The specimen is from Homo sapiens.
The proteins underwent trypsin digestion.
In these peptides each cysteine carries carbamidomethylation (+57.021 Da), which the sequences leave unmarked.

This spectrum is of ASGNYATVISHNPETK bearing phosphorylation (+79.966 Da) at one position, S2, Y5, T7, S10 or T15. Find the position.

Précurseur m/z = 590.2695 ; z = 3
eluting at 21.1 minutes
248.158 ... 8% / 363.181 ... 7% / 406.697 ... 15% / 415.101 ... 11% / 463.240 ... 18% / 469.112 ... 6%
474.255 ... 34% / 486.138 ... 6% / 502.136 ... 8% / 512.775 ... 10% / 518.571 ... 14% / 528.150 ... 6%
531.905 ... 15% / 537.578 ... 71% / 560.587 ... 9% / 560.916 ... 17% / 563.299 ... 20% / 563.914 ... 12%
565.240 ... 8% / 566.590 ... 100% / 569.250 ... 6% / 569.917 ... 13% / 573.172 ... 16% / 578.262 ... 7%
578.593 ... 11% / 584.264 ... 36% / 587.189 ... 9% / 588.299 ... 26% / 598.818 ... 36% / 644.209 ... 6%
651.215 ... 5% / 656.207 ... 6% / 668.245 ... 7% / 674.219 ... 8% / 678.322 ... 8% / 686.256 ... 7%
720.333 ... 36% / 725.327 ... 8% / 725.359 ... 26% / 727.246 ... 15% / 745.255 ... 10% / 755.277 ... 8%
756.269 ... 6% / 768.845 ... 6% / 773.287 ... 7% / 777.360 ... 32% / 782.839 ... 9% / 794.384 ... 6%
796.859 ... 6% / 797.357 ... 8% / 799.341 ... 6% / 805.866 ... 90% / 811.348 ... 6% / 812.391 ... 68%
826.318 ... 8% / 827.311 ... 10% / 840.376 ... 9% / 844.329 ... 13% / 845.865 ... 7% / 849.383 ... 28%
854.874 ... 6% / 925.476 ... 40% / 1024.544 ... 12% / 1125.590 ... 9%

It is on Y5, making the peptide ASGNY(ph)ATVISHNPETK. With the modification on Y5 there is a fit to y10 2+ at 563.299, b5 at 573.172 and y11 2+ at 598.818; with it on T7 there is not. y12 2+ at 720.333, y13 2+ at 777.360 and y14 2+ at 805.866 will fit Y5 but will not fit S2. Compatible with y11 2+ at 598.818, y7 at 812.391 and y8 at 925.476: Y5. Not compatible: S10.

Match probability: 99%
Peak assignments: y2 = 248.158, y6 2+ = 363.181, y7 2+ = 406.697, int GNY(ph) = 415.101, y8 2+ = 463.240, y4 = 474.255, int GNY(ph)A = 486.138, int SGNY(ph) = 502.136, y9 2+ = 512.775, y13 3+ = 518.571, y14 3+ = 537.578, y10 2+ = 563.299, y15 3+ = 566.590, b5 = 573.172, p-H2O 3+ = 584.264, y5 = 588.299, y11 2+ = 598.818, b6 = 644.209, y12 2+ = 720.333, y6 = 725.359, b7-H2O = 727.246, b7 = 745.255, y13-NH3 2+ = 768.845, y13 2+ = 777.360, y7-H2O = 794.384, y14-H2O 2+ = 796.859, y14-NH3 2+ = 797.357, y14 2+ = 805.866, y7 = 812.391, b8-H2O = 826.318, y15-H2O 2+ = 840.376, b8 = 844.329, y15 2+ = 849.383, y8 = 925.476, y9 = 1024.544, y10 = 1125.590